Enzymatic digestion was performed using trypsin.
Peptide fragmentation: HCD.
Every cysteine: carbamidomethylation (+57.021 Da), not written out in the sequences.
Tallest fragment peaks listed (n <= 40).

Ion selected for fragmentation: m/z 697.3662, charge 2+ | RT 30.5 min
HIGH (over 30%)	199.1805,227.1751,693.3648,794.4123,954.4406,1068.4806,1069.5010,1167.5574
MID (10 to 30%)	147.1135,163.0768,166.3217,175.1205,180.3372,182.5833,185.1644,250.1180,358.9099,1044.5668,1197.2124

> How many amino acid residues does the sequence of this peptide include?
Residue count: 12.

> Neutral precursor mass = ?
First m/z − 1.00728, then × 2: 1392.718 Da.

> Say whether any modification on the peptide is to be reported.
No modification to report.

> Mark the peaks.
| m/z | ion |
|---|---|
| 175.1205 | y1 +R |
| 693.3648 | y6 |
| 794.4123 | y7 +T |
| 954.4406 | y8 +C |
| 1068.4806 | y9 +N |
| 1167.5574 | y10 +V |
| 227.1751 | b2 +IL |
| 199.1805 | a2 |

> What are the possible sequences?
{"ILVNCTNSGFIR": "99%"}